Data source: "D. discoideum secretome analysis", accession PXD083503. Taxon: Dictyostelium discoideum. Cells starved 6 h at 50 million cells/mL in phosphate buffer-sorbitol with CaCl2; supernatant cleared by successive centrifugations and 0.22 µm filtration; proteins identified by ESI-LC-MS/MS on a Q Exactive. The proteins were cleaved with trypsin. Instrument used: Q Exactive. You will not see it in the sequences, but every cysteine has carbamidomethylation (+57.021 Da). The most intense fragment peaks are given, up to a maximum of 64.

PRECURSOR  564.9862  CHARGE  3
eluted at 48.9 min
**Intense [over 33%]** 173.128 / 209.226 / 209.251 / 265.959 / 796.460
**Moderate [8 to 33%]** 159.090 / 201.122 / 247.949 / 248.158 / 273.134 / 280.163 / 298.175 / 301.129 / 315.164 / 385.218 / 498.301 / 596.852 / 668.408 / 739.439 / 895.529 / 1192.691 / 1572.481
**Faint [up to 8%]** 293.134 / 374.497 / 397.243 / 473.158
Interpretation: SINWPSLVGAGILHTK - 0.99
Calculated mass: 1691.9359 Da
Share of listed intensity explained: 63%
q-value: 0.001
Protein: Phospholipase D Z (pldZ, Q54SA1)
Protein positions: 140-155
Observed mass: 1691.937 Da
Stretches of unproven order: S1-I2, P5-L7, G11-I12, T15-K16
Identified fragments: 159.090 = imm W, 173.128 = a2, 201.122 = b2, 248.158 = y2, 273.134 = int NW-CO, 280.163 = int PSL-H2O, 298.175 = int PSL, 301.129 = int NW, 315.164 = b3, 385.218 = y3, 397.243 = int PSLV, 498.301 = y4, 596.852 = y12 2+, 668.408 = y6, 739.439 = y7, 796.460 = y8, 895.529 = y9, 1192.691 = y12